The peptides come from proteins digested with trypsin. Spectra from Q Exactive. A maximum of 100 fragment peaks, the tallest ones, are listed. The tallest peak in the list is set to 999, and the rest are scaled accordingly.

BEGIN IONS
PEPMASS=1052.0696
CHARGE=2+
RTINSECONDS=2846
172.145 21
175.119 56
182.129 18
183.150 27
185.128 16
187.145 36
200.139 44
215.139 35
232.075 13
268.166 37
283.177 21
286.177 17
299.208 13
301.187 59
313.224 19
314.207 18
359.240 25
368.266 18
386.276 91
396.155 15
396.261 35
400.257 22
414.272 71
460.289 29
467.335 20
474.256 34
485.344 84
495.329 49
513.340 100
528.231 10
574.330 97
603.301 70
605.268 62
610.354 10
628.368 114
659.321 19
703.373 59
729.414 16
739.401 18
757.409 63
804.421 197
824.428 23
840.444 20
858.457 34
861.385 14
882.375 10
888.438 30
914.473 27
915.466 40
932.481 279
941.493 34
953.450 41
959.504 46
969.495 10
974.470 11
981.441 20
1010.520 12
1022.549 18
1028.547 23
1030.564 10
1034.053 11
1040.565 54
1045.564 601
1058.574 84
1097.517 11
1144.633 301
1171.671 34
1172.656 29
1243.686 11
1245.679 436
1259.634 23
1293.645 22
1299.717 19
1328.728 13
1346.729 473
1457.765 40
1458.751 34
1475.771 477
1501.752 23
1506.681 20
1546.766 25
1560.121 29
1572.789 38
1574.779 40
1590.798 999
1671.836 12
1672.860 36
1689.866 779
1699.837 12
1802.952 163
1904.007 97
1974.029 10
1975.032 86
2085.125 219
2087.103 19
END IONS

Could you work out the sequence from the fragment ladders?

The precursor appears at m/z 1052.0696 with charge 2+; its neutral mass is 2102.125 Da.

y ladder (C-terminus first), start = water + proton (19.018):
y1 175.119: +156.101 = R
y3 359.240: +184.121 = perhaps A + L/I (order unknown)
y4 460.289: +101.049 = T
y5 574.330: +114.041 = N
y6 703.373: +129.043 = E
y7 804.421: +101.048 = T
y8 932.481: +128.060 = Q
y9 1045.564: +113.083 = L/I
y10 1144.633: +99.069 = V
y11 1245.679: +101.046 = T
y12 1346.729: +101.050 = T
y13 1475.771: +129.042 = E
y14 1590.798: +115.027 = D
y15 1689.866: +99.068 = V
y16 1802.952: +113.086 = L/I
y17 1904.007: +101.055 = T
y18 1975.032: +71.025 = A
MH+ exceeds the last y ion by 128.10, corresponding to K

Reading from the N-terminal end, the b series starts at a proton (1.007):
b2 200.139: +199.132 = perhaps A + K (order unknown)
b3 301.187: +101.048 = T
b4 414.272: +113.085 = L/I
b5 513.340: +99.068 = V
b6 628.368: +115.028 = D
b7 757.409: +129.041 = E
b8 858.457: +101.048 = T
b9 959.504: +101.047 = T
b10 1058.574: +99.070 = V
b12 1299.717: +241.143 = perhaps L/I + Q (order unknown)

The steps fix KATLVDETTVLQTENT<gap 184.121>R, where a mass stands for residues that they leave open. Any L could be I.

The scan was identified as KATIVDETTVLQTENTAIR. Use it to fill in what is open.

AI weighs 184.121, for the gap of 184.121.
Whole peptide: calculated 2102.122 Da, measured 2102.125.

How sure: almost certain, 99%
What each peak is: y1 = 175.12, y3 = 359.24, y4 = 460.29, y5 = 574.33, y6 = 703.37, y7 = 804.42, y8 = 932.48, y9 = 1045.56, y10 = 1144.63, y11 = 1245.68, y12 = 1346.73, y13 = 1475.77, y14 = 1590.80, y15 = 1689.87, y16 = 1802.95, y17 = 1904.01, y18 = 1975.03, b2 = 200.14, b3 = 301.19, b4 = 414.27, b5 = 513.34, b6 = 628.37, b7 = 757.41, b8 = 858.46, b9 = 959.50, b10 = 1058.57, b12 = 1299.72, y8-H2O = 914.47, y9-NH3 = 1028.55, y12-H2O = 1328.73, y13-H2O = 1457.77, y13-NH3 = 1458.75, y14-H2O = 1572.79, b2-H2O = 182.13, b3-H2O = 283.18, b4-H2O = 396.26, b5-H2O = 495.33, b6-H2O = 610.35, b7-H2O = 739.40, b8-H2O = 840.44, b9-H2O = 941.49, b10-H2O = 1040.57, a2 = 172.15, a4 = 386.28, a5 = 485.34, a7 = 729.41, int. AI = 185.13, int. TI-CO = 187.15, int. TI = 215.14, int. ATI-H2O = 268.17, int. ATI = 286.18, int. TIV = 314.21